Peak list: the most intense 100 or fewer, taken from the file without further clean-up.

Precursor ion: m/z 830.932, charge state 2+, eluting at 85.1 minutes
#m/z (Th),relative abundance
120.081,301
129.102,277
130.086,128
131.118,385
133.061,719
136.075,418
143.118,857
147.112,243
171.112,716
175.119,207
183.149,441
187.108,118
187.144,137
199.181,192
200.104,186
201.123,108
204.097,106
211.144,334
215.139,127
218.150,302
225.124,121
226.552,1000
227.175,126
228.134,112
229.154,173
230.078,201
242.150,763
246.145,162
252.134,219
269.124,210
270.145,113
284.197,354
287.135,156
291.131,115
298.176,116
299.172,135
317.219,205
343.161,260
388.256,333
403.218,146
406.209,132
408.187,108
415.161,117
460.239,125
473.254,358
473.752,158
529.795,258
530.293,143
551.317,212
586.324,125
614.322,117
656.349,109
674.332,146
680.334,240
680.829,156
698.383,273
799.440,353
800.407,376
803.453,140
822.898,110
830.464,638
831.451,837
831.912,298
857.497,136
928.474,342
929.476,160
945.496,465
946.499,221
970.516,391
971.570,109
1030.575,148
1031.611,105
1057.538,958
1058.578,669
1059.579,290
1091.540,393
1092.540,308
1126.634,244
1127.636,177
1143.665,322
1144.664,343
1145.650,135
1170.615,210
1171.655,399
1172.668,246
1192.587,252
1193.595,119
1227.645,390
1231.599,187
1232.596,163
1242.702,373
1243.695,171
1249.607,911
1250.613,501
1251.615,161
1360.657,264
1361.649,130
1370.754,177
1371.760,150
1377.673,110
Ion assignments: {"147.112": "y1", "218.150": "y2", "317.219": "y3", "388.256": "y4", "551.317": "y5", "698.383": "y6", "799.440": "y7", "928.474": "y8", "1091.540": "y9", "1192.587": "y10", "1249.607": "y11", "1377.673": "y12", "171.112": "b2", "284.197": "b3", "129.102": "y1-H2O", "130.086": "y1-NH3", "201.123": "y2-NH3", "1231.599": "y11-H2O", "1360.657": "y12-NH3", "680.334": "y12-H2O^2", "143.118": "a2", "242.150": "AVA internal", "269.124": "QGT-H2O internal", "287.135": "QGT internal", "299.172": "LQG internal", "120.081": "imm F", "136.075": "imm Y", "929.476": "y8 iso1", "1092.540": "y9 iso1", "1193.595": "y10 iso1", "1232.596": "y11-H2O iso1", "1250.613": "y11 iso1", "1251.615": "y11 iso2", "1361.649": "y12-NH3 iso1"}
Possible sequences:
- GILQGTYETFYAVAK	very strong, 99%
Cleavages seen: 13 of 14 | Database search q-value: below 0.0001 | From protein: Urocanate hydratase (hutU, H9UEG2) | Residues: 137-151 | Species: Fervidobacterium pennivorans | Precursor neutral mass: 1659.849 Da | Order not shown by the fragments: G1-I2

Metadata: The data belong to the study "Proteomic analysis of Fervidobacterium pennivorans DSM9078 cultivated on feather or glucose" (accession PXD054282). Sampled organism(s): Fervidobacterium pennivorans DSM 9078. Recorded for this sample: strain: DSM 9078; genome: CP003260. Cleaved with trypsin. Instrument: Orbitrap Exploris 480.